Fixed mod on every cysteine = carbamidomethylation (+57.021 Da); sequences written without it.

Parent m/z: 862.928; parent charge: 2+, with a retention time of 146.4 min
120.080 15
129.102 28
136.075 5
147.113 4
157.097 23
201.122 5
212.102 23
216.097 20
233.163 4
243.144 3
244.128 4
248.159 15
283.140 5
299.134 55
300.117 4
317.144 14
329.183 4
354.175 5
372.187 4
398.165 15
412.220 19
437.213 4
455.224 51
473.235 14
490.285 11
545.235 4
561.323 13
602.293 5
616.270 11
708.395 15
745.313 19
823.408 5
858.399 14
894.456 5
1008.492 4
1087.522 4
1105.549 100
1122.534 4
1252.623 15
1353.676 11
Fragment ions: 147.113 y1 +K | 248.159 y2 +T | 490.285 y4 +EI | 561.323 y5 +A | 708.395 y6 +F | 823.408 y7 +D | 894.456 y8 +A | 1008.492 y9 +N | 1105.549 y10 +P | 1252.623 y11 +F | 1353.676 y12 +T | 157.097 b1 +(carb)-L | 244.128 b2 +S | 372.187 b3 +Q | 473.235 b4 +T | 354.175 b3-H2O | 455.224 b4-H2O | 602.293 b5-H2O | 129.102 a1 | 212.102 internal PN | 216.097 internal SQ | 283.140 internal PNA | 299.134 internal SQT-H2O | 317.144 internal SQT | 398.165 internal PNAD | 545.235 internal PNADF | 616.270 internal PNADFA | 120.080 F immonium
Best match: (carb)-LSQTFPNADFAEITK
Assignment confidence: 0.90
Mods: carbamylation on the N-terminus
Chemical formula: C77H117N19O26
Matched intensity: 85%
Residues whose order the peaks leave open: E12-I13

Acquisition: The proteins underwent trypsin digestion. Measured on Q Exactive Plus.